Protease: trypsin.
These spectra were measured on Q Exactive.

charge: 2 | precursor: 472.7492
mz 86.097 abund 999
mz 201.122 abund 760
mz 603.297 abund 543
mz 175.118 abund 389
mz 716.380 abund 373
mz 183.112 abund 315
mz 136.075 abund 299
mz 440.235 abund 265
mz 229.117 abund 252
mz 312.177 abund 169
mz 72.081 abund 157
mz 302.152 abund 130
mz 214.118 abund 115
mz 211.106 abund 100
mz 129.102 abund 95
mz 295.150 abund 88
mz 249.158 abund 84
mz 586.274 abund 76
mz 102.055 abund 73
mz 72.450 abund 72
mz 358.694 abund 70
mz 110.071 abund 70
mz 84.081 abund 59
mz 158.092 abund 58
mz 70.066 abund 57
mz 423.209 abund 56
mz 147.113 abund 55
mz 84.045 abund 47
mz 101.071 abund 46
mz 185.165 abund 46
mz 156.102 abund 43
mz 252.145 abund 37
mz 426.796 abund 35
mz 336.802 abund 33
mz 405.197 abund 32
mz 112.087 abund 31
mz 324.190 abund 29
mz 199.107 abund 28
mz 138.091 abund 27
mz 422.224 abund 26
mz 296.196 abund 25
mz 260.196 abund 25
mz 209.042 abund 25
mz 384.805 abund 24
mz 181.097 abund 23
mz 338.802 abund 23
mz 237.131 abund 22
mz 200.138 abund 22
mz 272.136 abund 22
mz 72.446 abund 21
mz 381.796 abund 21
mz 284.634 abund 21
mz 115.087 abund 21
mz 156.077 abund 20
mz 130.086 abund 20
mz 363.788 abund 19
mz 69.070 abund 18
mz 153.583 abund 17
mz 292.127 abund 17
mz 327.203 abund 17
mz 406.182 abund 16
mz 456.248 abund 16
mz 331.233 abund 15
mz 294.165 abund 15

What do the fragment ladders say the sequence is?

In neutral form, the 2+ precursor at m/z 472.7492 has a mass of 943.484 Da.

y series (read from the C-terminus; start 19.018, water plus a proton):
y1 175.118: +156.100 = R
y2 312.177: +137.059 = H
y3 440.235: +128.058 = Q
y4 603.297: +163.062 = Y
y5 716.380: +113.083 = L/I
MH+ exceeds the last y ion by 228.11, corresponding to perhaps D + L/I, or E + V, or M + P (order unknown)

Together the steps give <228.11>LYQHR, with each open stretch written as its mass. L is written for L/I.

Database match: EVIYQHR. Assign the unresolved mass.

228.11 = EV (calculated 228.111)
The whole peptide comes to 943.488 Da, against 943.484 measured.

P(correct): 0.99
Fragment ions:
mz,ion
72.081,immonium V
84.045,immonium E-H2O
86.097,immonium L/I
101.071,immonium Q
102.055,a1
110.071,immonium H
112.087,immonium R-NH3
136.075,immonium Y
158.092,y1-NH3
175.118,y1
201.122,a2
211.106,b2-H2O
229.117,b2
292.127,int. YQ
294.165,y2-H2O
295.150,y2-NH3
302.152,y4 2+
312.177,y2
324.190,b3-H2O
358.694,y5 2+
422.224,y3-H2O
423.209,y3-NH3
440.235,y3
586.274,y4-NH3
603.297,y4
716.380,y5